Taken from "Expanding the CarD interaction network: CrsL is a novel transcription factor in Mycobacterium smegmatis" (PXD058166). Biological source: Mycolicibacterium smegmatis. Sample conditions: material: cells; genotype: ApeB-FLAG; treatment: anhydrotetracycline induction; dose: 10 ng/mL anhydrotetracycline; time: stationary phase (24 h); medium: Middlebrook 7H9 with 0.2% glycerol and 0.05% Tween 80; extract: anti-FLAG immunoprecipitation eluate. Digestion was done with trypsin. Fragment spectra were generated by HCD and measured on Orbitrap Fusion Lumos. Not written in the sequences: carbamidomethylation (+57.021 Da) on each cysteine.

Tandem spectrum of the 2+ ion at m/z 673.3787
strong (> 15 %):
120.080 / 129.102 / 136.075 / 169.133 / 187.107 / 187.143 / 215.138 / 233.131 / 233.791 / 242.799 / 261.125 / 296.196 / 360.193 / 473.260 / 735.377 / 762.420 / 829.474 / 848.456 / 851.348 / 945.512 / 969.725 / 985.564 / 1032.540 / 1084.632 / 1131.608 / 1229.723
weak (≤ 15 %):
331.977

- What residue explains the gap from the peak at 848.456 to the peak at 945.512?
  For a gap of 97.056, the match is proline (P), with residue mass 97.053.

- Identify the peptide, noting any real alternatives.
  ITVSPLGFVAEGR - 99%

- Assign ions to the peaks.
  735.377 -> y7 | 848.456 -> y8 | 945.512 -> y9 | 473.260 -> y9(2+) | 1032.540 -> y10 | 1131.608 -> y11 | 215.138 -> b2 | 985.564 -> b10 | 296.196 -> b3-H2O | 187.143 -> a2 | 187.107 -> int VS | 120.080 -> imm F